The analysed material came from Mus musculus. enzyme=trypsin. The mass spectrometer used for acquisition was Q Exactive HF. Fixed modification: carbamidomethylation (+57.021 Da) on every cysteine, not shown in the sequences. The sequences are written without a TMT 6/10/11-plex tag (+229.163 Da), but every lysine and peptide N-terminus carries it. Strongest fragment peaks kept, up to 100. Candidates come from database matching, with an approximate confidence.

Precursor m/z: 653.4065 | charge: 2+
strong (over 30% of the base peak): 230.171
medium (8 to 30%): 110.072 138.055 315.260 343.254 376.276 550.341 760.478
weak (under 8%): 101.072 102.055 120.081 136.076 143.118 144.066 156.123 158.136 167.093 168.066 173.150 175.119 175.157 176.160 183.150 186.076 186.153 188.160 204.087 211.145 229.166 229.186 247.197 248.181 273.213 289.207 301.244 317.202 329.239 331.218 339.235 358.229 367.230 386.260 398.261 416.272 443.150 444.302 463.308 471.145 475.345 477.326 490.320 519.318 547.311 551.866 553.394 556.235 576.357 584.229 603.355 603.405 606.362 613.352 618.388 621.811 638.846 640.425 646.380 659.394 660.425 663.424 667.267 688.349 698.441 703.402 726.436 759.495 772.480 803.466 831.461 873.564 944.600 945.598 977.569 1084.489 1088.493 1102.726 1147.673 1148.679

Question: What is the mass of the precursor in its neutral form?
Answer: In daltons, 1304.798, from (m/z − 1.00728) × 2.

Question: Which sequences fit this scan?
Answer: VSMVGQVK
P(correct): 99%
Lower-ranked matches: none

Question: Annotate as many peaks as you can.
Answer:
immonium Q 101.072
tag ion 230.171
a1 301.244
b1 329.239
y1 376.276
b2-H2O 398.261
b2 416.272
y2 475.345
a3 519.318
b3 547.311
y3 603.405
a4 618.388
b4 646.380
y4 660.425
b5 703.402
y5 759.495
a6 803.466
b6 831.461
y7 977.569